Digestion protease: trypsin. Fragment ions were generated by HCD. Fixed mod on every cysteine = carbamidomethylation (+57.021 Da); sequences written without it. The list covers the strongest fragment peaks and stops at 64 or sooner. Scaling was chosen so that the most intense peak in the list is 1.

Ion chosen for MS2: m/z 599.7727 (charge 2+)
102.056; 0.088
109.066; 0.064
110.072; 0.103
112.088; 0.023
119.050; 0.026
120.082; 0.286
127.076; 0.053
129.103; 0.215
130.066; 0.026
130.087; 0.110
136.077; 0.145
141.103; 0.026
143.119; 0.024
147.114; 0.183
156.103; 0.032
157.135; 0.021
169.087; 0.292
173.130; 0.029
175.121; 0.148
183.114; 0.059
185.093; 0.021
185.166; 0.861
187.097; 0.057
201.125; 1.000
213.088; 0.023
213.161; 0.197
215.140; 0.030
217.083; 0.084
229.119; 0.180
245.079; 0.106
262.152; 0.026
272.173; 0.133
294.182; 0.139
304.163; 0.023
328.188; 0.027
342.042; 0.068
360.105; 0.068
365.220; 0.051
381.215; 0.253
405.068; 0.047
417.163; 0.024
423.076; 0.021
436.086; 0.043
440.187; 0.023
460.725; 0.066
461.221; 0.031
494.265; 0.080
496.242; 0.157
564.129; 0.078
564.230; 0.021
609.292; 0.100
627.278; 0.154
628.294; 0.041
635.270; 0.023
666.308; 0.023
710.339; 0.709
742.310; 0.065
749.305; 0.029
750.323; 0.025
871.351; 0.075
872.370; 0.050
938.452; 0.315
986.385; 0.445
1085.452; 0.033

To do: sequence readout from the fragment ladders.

Given a precursor m/z of 599.7727 and a charge of 2+, the neutral mass equals 1197.531 Da.

y ladder (C-terminus first), start = water + proton (19.018):
y1 147.114: +128.096 = K
y2 294.182: +147.068 = F
y3 381.215: +87.033 = S
y4 496.242: +115.027 = a mass that would fit D
y5 627.278: +131.036 = M
y6 742.310: +115.032 = D
y7 871.351: +129.041 = E
y8 986.385: +115.034 = D
y9 1085.452: +99.067 = V
Going from the last y ion to the whole peptide (MH+): 113.09 = L/I

The b ladder begins at 1.007 (a proton) and is read from the N-terminus:
b2 213.161: +212.154 = a gap consistent with L/I + V
b3 328.188: +115.027 = D

Sequence with mass gaps: LVDEDM<gap 115.027>SFK. Leu and Ile weigh the same, so both are written L.

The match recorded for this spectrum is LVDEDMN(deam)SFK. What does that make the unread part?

N(deam) accounts for the 115.027 gap (calc. 115.027).
Whole peptide: calculated 1197.522 Da, measured 1197.531.

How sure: secure, 99%
Ion assignments:
- 147.11: y1
- 294.18: y2
- 381.22: y3
- 496.24: y4
- 627.28: y5
- 742.31: y6
- 871.35: y7
- 986.39: y8
- 1085.45: y9
- 213.16: b2
- 328.19: b3
- 129.10: y1-H2O
- 130.09: y1-NH3
- 185.17: a2
- 360.11: int(DED)
- 102.06: E immonium
- 120.08: F immonium